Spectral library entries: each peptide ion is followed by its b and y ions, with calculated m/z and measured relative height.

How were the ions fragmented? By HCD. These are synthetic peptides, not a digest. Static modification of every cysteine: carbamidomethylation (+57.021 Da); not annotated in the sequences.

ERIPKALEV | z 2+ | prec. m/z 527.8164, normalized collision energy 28
118.086 5 y1
247.129 25 y2
286.151 11 b2
312.695 2 b5^2
348.214 12 b6^2
360.213 9 y3
399.235 38 b3
404.756 49 b7^2
431.250 3 y4
463.295 30 y8^2
469.277 100 b8^2
496.288 9 b4
559.345 3 y5
624.383 53 b5
656.398 13 y6
695.420 55 b6
769.482 6 y7
808.504 77 b7
937.547 5 b8

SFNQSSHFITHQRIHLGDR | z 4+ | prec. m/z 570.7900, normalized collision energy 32
175.119 44 y1
235.108 28 b2
497.781 8 y8^2
498.276 12 y12^3
543.962 22 y13^3
566.310 21 y9^2
572.973 14 y14^3
597.310 8 y5
601.984 41 y15^3
616.834 39 y10^2
644.670 20 y16^3
673.376 41 y11^2
682.684 100 y17^3
731.707 6 y18^3
746.910 50 y12^2
815.440 27 y13^2
858.956 29 y14^2
902.472 48 y15^2

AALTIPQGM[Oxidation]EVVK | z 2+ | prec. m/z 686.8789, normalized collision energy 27
143.081 2 b2
147.113 1 y1
246.181 1 y2
256.166 7 b3
345.250 1 y3
357.213 20 b4
403.707 1 y7^2
452.234 14 y8^2
470.297 6 b5
474.292 1 y4
508.776 3 y9^2
559.300 1 y10^2
615.842 1 y11^2
621.328 1 y5
678.349 3 y6
806.408 1 y7
903.460 100 y8
1016.544 6 y9
1117.592 5 y10
1226.645 1 b12
1230.676 1 y11

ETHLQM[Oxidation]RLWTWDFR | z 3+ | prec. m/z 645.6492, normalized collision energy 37
175.119 12 y1
322.187 100 y2
368.156 10 b3
437.214 3 y3
481.241 2 b4
590.307 4 y8^2
623.294 4 y4
663.824 1 y9^2
724.341 8 y5
727.854 4 y10^2
784.396 4 y11^2
852.925 1 y12^2
910.421 7 y6
1023.505 4 y7

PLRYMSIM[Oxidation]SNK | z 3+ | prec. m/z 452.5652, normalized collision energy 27
147.113 24 y1
184.126 2 b3^2
211.144 4 b2
248.115 2 y4^2
261.156 6 y2
265.658 6 b4^2
304.657 5 y5^2
331.178 11 b5^2
348.188 16 y3
367.245 5 b3
374.694 26 b6^2
431.236 100 b7^2
495.223 44 y4
495.225 44 y8^2
504.754 11 b8^2
530.309 7 b4
573.276 26 y9^2
605.291 2 b10^2
608.307 13 y5
629.818 72 y10^2
661.349 14 b5
695.339 18 y6
748.381 33 b6
826.380 1 y7
861.465 13 b7
989.443 1 y8
1008.501 2 b8

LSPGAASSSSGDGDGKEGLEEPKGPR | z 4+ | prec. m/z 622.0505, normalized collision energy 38
175.119 12 y1
201.123 24 b2
229.148 1 y4^2
272.172 10 y2
277.674 57 y5^2
329.193 52 y3
342.195 2 y6^2
406.717 4 y7^2
413.895 2 y11^3
432.902 13 y12^3
457.288 22 y4
463.259 3 y8^2
490.251 14 y14^3
491.769 17 y9^2
528.594 6 y15^3
547.601 8 y16^3
554.341 100 y5
556.291 18 y10^2
576.611 13 y17^3
605.622 9 y18^3
620.338 8 y11^2
634.633 7 y19^3
648.849 32 y12^2
663.643 6 y20^3
683.383 28 y6
687.322 3 y21^3
706.362 7 y13^2
730.009 1 y23^3
734.873 30 y14^2
762.359 5 y24^3
792.387 9 y15^2
812.426 28 y7
820.897 27 y16^2
864.413 25 y17^2
907.929 19 y18^2
925.510 5 y8
951.445 17 y19^2
982.532 35 y9
994.961 14 y20^2
1030.480 7 y21^2
1065.999 2 y22^2
1094.509 6 y23^2
1111.574 29 y10
1239.669 2 y11
1296.691 7 y12
1411.718 1 y13
1468.739 3 y14

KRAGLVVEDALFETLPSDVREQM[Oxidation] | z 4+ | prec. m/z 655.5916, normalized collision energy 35
166.053 25 y1
285.203 1 b2
294.112 2 y2
313.211 4 b6^2
362.745 4 b7^2
397.179 1 y6^2
413.262 2 b4
427.266 3 b8^2
440.695 1 y7^2
484.780 15 b9^2
489.221 100 y8^2
510.616 2 b14^3
520.298 34 b10^2
545.763 3 y9^2
548.310 1 b15^3
576.840 60 b11^2
579.255 7 y4
625.414 15 b6
650.375 39 b12^2
678.324 26 y5
714.896 33 b13^2
724.483 9 b7
765.420 21 b14^2
793.351 13 y6
821.962 3 b15^2
853.525 5 b8
880.383 26 y7
968.552 6 b9
977.436 85 y8
1039.589 8 b10
1090.520 1 y9
1152.674 12 b11
1299.742 1 b12

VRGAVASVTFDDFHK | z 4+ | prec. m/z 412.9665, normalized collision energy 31
147.113 33 y1
284.172 27 y2
313.198 6 b3
331.151 3 y5^2
384.235 100 b4
404.685 16 y6^2
431.240 18 y3
455.209 30 y7^2
483.304 89 b5
504.743 8 y8^2
546.267 15 y4
548.259 5 y9^2
554.341 27 b6
641.373 19 b7
661.294 54 y5
808.362 47 y6
909.410 58 y7

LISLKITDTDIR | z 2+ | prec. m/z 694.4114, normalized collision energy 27
175.119 16 y1
227.175 22 b2
288.203 90 y2
314.207 29 b3
427.292 11 b4
481.269 16 y8^2
504.278 29 y4
537.811 20 y9^2
555.386 13 b5
581.327 100 y10^2
619.305 11 y5
637.869 14 y11^2
668.471 31 b6
720.352 73 y6
769.518 6 b7
833.436 93 y7
884.545 17 b8
961.531 46 y8
1074.615 4 y9
1100.620 40 b10
1161.647 39 y10

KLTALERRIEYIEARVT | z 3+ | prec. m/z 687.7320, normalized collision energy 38
120.066 30 y1
219.134 7 y2
242.186 20 b2
343.234 5 b3
446.272 68 y4
484.804 14 b8^2
527.355 7 b5
575.315 13 y5
605.867 32 b10^2
625.349 9 y10^2
656.398 10 b6
687.399 32 b11^2
688.399 100 y6
703.399 26 y11^2
743.941 8 b12^2
808.462 45 b13^2
843.981 23 b14^2
851.462 43 y7
859.981 14 y14^2
910.505 21 y15^2
967.047 9 y16^2
980.505 9 y8
1093.589 10 y9

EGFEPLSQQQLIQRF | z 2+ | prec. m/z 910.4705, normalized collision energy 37
166.086 4 y1
187.071 37 b2
322.187 20 y2
334.140 21 b3
450.246 35 y3
463.182 5 b4
563.330 37 y4
676.414 21 y5
679.383 5 y11^2
804.473 24 y6
932.531 36 y7
1060.590 26 y8
1147.622 80 y9
1260.706 24 y10
1357.759 100 y11
1486.801 6 y12

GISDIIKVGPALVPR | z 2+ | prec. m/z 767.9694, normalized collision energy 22
175.119 4 y1
272.172 29 y2
373.172 9 b4
486.256 36 b5
525.345 14 y10^2
581.887 19 y11^2
599.340 44 b6
652.414 40 y6
682.917 19 y13^2
709.436 100 y7
727.435 5 b7
808.504 77 y8
826.503 85 b8
883.525 27 b9
936.599 46 y9
1049.683 31 y10
1263.767 15 b13

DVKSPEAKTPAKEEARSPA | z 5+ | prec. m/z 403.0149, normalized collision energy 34
187.108 100 y2
215.103 8 b2
274.140 3 y3
343.198 5 b3
352.521 9 y10^3
430.230 17 b4
444.233 11 y8^2
478.756 3 b9^2
479.751 7 y9^2
501.278 12 y5
527.282 6 b5
527.942 9 b15^3
527.946 9 y15^3
528.278 43 y10^2
578.801 15 y11^2
626.848 5 b12^2
630.321 12 y6
678.367 5 y13^2
759.363 19 y7
887.458 4 y8
958.495 4 y9
1055.548 2 y10